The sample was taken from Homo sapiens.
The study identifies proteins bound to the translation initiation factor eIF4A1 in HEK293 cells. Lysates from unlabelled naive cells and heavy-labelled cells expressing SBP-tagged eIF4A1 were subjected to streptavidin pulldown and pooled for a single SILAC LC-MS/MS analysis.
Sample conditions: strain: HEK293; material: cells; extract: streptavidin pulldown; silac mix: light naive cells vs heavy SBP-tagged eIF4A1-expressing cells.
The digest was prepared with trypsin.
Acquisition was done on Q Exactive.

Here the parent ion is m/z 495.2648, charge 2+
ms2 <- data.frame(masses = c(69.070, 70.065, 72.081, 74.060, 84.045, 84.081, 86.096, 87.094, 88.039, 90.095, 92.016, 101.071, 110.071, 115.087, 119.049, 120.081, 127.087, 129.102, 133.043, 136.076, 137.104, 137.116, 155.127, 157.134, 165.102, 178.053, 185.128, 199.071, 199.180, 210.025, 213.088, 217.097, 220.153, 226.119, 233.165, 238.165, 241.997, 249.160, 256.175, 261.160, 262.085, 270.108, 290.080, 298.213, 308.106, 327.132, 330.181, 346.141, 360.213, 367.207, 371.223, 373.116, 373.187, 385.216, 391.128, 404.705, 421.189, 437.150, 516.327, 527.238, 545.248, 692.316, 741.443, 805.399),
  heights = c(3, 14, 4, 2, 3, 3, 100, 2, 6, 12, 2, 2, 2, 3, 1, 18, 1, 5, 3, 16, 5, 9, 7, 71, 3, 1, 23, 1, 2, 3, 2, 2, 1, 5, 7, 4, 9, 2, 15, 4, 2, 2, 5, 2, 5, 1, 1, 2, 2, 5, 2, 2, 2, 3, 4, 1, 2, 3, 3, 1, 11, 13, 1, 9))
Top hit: AIIFC(+57.02)ETK(+8.01) [0.99]
Theoretical neutral mass: 988.5143 Da; Matched intensity: 72%; Source protein: ATP-dependent RNA helicase DDX50 (DDX50, Q9BQ39); Order not shown by the fragments: A1-I2
What each peak is: y1 155.127 | y2 256.175 | y3 385.216 | y4 545.248 | y5 692.316 | y6 805.399 | b2 185.128 | b3 298.213 | y1-18 137.116 | y2-18 238.165 | y3-18 367.207 | y4-18 527.238 | a2 157.134 | int. IF-28 233.165 | int. IF 261.160 | int. C(+57.02)E-28 262.085 | int. C(+57.02)E 290.080 | int. FC(+57.02) 308.106 | int. C(+57.02)ET-18 373.116 | int. C(+57.02)ET 391.128 | int. IFC(+57.02) 421.189 | int. FC(+57.02)E 437.150 | imm. T 74.060 | imm. E-18 84.045 | imm. L/I 86.096 | imm. F 120.081 | imm. C(cam) 133.043